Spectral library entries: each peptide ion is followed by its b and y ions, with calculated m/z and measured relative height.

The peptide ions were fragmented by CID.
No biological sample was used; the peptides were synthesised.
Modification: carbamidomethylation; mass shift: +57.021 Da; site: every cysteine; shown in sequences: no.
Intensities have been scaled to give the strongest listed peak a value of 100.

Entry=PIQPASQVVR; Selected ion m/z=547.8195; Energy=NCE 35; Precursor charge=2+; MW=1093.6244
mz        Abund     label
175.119   3         y1
211.144   10        b2
274.187   3         y2
330.195   1         y6(2+)
339.203   36        b3
373.256   4         y3
442.751   6         y8(2+)
499.293   2         y9(2+)
501.314   3         y4
507.293   2         b5
588.346   4         y5
594.325   3         b6
659.383   3         y6
756.436   100       y7
884.495   25        y8
920.520   2         b9

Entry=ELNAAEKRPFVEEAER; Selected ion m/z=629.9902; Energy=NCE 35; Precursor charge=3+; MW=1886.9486
mz        Abund     label
243.134   4         b2
357.177   4         b3
375.199   10        y3
428.214   2         b4
456.749   4         b8(2+)
488.740   6         y8(2+)
499.251   2         b5
504.241   10        y4
505.275   4         b9(2+)
566.791   27        y9(2+)
630.838   10        y10(2+)
633.284   2         y5
692.865   2         b12(2+)
695.360   51        y11(2+)
730.878   88        y12(2+)
732.352   8         y6
757.386   8         b13(2+)
766.397   49        y13(2+)
823.418   100       y14(2+)
857.426   12        b15(2+)
879.960   2         y15(2+)
976.473   22        y8

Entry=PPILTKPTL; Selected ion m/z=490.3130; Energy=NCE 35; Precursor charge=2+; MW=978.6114
mz        Abund     label
195.113   3         b2
233.150   5         y2
308.197   9         b3
325.715   3         b6(2+)
330.202   24        y3
374.242   8         b7(2+)
393.260   6         y7(2+)
421.281   13        b4
424.766   43        b8(2+)
441.787   100       y8(2+)
458.297   11        y4
522.329   9         b5
559.345   17        y5
650.424   38        b6
672.429   41        y6
747.476   1         b7
785.513   16        y7
848.524   3         b8
882.566   17        y8

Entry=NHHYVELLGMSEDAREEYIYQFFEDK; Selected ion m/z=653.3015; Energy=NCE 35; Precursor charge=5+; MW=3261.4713
mz        Abund     label
260.786   1         b6(3+)
262.140   5         y2
298.480   1         b7(3+)
326.154   1         b5(2+)
343.163   8         y5(2+)
355.182   1         b9(3+)
390.675   3         b6(2+)
391.182   6         y3
398.862   2         b10(3+)
407.193   8         y6(2+)
427.873   3         b11(3+)
447.217   11        b7(2+)
470.887   3         b12(3+)
488.724   37        y7(2+)
503.759   32        b8(2+)
509.230   7         b13(3+)
532.270   13        b9(2+)
538.251   33        y4
545.266   10        y8(2+)
552.231   5         b4
556.263   7         y12(3+)
579.942   5         y13(3+)
584.942   9         b15(3+)
597.790   15        b10(2+)
618.284   8         y14(3+)
626.798   8         y9(2+)
627.956   14        b16(3+)
661.299   6         y15(3+)
670.971   49        b17(3+)
685.319   61        y5
690.309   5         y16(3+)
691.319   5         y10(2+)
705.827   8         b12(2+)
725.325   32        b18(3+)
733.990   7         y17(3+)
752.997   13        y18(3+)
755.840   9         y11(2+)
763.341   40        b13(2+)
780.342   10        b6
790.691   9         y19(3+)
798.859   18        b14(2+)
813.378   44        y6
817.374   17        b20(3+)
828.386   2         y20(3+)
833.891   7         y12(2+)
860.060   13        b21(3+)
869.410   5         y13(2+)
871.400   3         y21(3+)
876.910   8         b15(2+)
893.426   6         b7
904.423   3         y22(3+)
909.083   13        b22(3+)
926.923   2         y14(2+)
941.431   10        b16(2+)
958.106   1         b23(3+)
976.441   26        y7
991.444   5         y15(2+)
1006.510  100       b8
1034.960  2         y16(2+)
1087.484  95        b18(2+)
1089.525  11        y8
1144.026  22        b19(2+)

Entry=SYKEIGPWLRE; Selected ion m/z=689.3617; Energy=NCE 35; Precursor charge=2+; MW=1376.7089
mz        Abund     label
251.103   1         b2
304.162   6         y2
379.198   7         b3
417.246   4         y3
500.267   2         y8(2+)
508.240   37        b4
537.785   2         b9(2+)
564.314   45        y9(2+)
603.325   13        y4
615.835   37        b10(2+)
621.324   38        b5
645.846   6         y10(2+)
678.346   10        b6
700.378   28        y5
757.399   100       y6
775.398   2         b7
870.483   54        y7
961.478   3         b8
999.526   47        y8
1074.562  5         b9
1127.621  6         y9
1230.663  1         b10

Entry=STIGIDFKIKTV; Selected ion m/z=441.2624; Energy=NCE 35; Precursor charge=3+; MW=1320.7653
mz        Abund     label
189.087   9         b2
359.193   3         b4
368.242   52        y6(2+)
425.755   4         y7(2+)
460.313   1         y4
482.297   2         y8(2+)
510.808   25        y9(2+)
552.327   1         b10(2+)
567.350   100       y10(2+)
587.304   2         b6
602.850   10        b11(2+)
617.874   2         y11(2+)

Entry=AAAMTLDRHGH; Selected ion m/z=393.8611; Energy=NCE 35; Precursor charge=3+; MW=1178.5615
mz        Abund     label
143.081   10        b2
156.077   2         y1
214.119   3         b3
345.159   1         b4
350.157   1         y3
367.688   4         y6(2+)
418.212   9         y7(2+)
483.732   15        y8(2+)
484.243   11        b9(2+)
506.258   11        y4
512.753   4         b10(2+)
519.251   100       y9(2+)
554.769   12        y10(2+)

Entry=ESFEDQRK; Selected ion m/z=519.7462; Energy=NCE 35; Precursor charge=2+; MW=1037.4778
mz        Abund     label
303.214   16        y2
411.709   79        y6(2+)
431.272   100       y3
446.693   11        b7(2+)
455.225   84        y7(2+)
493.193   21        b4
546.299   53        y4
608.220   21        b5
675.342   32        y5
822.410   16        y6
892.380   26        b7

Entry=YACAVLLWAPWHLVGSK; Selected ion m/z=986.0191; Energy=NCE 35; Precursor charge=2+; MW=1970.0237
mz        Abund     label
291.166   2         y3
390.235   4         y4
395.138   4         b3
466.175   7         b4
503.319   4         y5
565.244   9         b5
640.378   9         y6
678.328   22        b6
753.435   2         y13(2+)
791.412   30        b7
826.457   11        y7
869.450   7         b15(2+)
904.487   11        y16(2+)
912.966   4         b16(2+)
923.510   100       y8
977.491   20        b8
994.547   57        y9
1048.528  28        b9
1145.581  7         b10
1180.626  100       y10
1293.710  48        y11
1331.661  24        b11
1406.794  35        y12
1468.719  4         b12
1505.863  6         y13
1581.803  4         b13
1680.872  11        b14

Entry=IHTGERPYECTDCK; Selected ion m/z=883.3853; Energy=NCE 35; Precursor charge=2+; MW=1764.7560
mz        Abund     label
251.150   5         b2
307.143   44        y2
352.198   4         b3
422.170   5         y3
523.218   4         y4
538.262   4         b5
672.804   2         b11(2+)
683.249   22        y5
694.363   19        b6
707.790   2         y11(2+)
730.317   12        b12(2+)
758.314   29        y12(2+)
810.333   21        b13(2+)
812.291   6         y6
826.843   15        y13(2+)
954.479   9         b8
975.355   2         y7
1072.407  19        y8
1083.522  30        b9
1228.509  9         y9
1243.552  5         b10
1344.600  5         b11
1357.551  1         y10
1414.573  12        y11
1459.627  100       b12
1515.620  21        y12
1619.658  2         b13

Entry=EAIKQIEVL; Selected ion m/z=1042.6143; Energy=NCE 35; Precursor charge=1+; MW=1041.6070
mz        Abund     label
442.266   3         b4
570.325   10        b5
601.356   3         y5
683.409   19        b6
729.451   10        y6
812.451   23        b7
842.535   5         y7
911.520   100       b8
913.572   3         y8